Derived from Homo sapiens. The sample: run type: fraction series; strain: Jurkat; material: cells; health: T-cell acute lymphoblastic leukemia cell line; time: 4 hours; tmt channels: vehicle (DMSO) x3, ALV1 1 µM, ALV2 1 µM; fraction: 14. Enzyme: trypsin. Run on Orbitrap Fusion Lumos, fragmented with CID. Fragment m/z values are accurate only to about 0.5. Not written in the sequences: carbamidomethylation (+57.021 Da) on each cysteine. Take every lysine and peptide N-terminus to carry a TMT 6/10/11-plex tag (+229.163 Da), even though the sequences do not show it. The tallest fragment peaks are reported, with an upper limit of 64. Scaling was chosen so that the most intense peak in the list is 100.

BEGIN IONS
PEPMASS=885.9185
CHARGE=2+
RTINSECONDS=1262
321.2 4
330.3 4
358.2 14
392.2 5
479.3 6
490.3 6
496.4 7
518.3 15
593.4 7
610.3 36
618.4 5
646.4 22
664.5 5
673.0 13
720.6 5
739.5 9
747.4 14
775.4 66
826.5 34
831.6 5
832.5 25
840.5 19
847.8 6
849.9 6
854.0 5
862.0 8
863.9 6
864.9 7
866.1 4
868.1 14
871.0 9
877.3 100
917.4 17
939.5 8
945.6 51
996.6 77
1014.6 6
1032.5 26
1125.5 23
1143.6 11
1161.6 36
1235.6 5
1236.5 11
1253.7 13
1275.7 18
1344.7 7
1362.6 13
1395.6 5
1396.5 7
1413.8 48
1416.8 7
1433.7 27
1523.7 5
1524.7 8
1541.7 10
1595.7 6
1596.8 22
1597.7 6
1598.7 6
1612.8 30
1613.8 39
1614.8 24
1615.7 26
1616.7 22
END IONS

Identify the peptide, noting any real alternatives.
* QCQEGLSENSAYR [99%]

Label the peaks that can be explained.
496.4	y4
610.3	y5 +N
739.5	y6 +E
826.5	y7 +S
939.5	y8 +L
996.6	y9 +G
1125.5	y10 +E
1253.7	y11 +Q
1413.8	y12 +C
358.2	b1 +Q
518.3	b2 +C
646.4	b3 +Q
775.4	b4 +E
832.5	b5 +G
945.6	b6 +L
1032.5	b7 +S
1161.6	b8 +E
1275.7	b9 +N
1362.6	b10 +S
1433.7	b11 +A
1596.8	b12 +Y
321.2	y2-17
392.2	y3-17
479.3	y4-17
593.4	y5-17
1235.6	y11-18
1236.5	y11-17
1395.6	y12-18
1014.6	b7-18
1143.6	b8-18
1344.7	b10-18
1416.8	b11-17
330.3	a1
490.3	a2
618.4	a3
747.4	a4
877.3	precursor-18^2
1597.7	b12 13C

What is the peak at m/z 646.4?
m/z 646.4 is assigned as b3, that is, the first 3 residues (QCQ), charge 1+.

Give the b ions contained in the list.
b1, b2, b3, b4, b5, b6, b7, b8, b9, b10, b11 and b12.

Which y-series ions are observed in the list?
y4, y5, y6, y7, y8, y9, y10, y11 and y12.

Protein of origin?
YY1-associated protein 1 (YY1AP1, Q9H869), residues 733 to 745.